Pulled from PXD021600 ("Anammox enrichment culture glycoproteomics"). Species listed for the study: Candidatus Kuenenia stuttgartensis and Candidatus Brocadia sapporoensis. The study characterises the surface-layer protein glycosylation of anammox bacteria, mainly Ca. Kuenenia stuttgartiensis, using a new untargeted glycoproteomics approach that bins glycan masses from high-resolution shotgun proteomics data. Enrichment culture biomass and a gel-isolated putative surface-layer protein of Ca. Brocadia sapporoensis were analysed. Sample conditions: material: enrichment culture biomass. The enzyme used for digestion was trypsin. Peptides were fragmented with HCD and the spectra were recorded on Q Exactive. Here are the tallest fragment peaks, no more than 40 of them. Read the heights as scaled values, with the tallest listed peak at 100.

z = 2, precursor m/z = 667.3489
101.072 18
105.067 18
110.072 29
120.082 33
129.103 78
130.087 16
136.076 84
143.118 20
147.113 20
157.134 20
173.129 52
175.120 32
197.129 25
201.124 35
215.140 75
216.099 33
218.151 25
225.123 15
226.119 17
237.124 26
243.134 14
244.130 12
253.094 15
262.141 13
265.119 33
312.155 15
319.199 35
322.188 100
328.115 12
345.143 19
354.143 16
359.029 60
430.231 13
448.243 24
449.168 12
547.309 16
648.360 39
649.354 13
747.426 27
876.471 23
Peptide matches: none found